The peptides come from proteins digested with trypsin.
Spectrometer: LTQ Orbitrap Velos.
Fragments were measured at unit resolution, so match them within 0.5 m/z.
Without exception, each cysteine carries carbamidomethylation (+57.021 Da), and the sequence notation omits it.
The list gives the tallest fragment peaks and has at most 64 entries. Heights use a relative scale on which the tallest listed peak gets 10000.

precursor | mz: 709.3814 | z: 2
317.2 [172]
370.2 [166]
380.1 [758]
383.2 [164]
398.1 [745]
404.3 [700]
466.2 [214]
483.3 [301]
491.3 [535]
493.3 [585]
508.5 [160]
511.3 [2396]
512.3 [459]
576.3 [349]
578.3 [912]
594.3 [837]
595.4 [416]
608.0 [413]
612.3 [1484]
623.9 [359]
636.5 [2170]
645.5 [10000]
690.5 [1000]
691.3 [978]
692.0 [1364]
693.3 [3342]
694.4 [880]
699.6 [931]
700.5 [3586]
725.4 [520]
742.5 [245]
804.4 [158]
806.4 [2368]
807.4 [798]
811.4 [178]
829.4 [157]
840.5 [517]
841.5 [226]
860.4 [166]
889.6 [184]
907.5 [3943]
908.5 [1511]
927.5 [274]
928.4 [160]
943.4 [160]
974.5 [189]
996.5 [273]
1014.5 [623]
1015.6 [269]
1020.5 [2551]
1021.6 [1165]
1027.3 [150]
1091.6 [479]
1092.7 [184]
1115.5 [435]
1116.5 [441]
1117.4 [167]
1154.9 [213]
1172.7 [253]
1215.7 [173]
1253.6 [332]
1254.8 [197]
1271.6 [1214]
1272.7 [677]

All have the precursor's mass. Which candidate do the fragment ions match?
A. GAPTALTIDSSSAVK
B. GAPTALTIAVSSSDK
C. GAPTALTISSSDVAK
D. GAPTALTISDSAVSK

(A)

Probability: 99%
Assigned peaks: 317.2 (y3), 380.1 (b5-H2O), 398.1 (b5), 404.3 (y4), 483.3 (a6), 491.3 (y5), 493.3 (b6-H2O), 511.3 (b6), 512.3 (b6 13C), 578.3 (y6), 594.3 (b7-H2O), 595.4 (b7-H2O 13C), 612.3 (b7), 636.5 (y13-H2O²⁺), 645.5 (y13²⁺), 693.3 (y7), 694.4 (y7 13C), 700.5 (p-H2O²⁺), 725.4 (b8), 806.4 (y8), 807.4 (y8 13C), 840.5 (b9), 841.5 (b9 13C), 907.5 (y9), 908.5 (y9 13C), 927.5 (b10), 928.4 (b10 13C), 996.5 (b11-H2O), 1014.5 (b11), 1015.6 (b11 13C), 1020.5 (y10), 1021.6 (y10 13C), 1091.6 (y11), 1092.7 (y11 13C), 1172.7 (b13), 1253.6 (b14-H2O), 1271.6 (b14)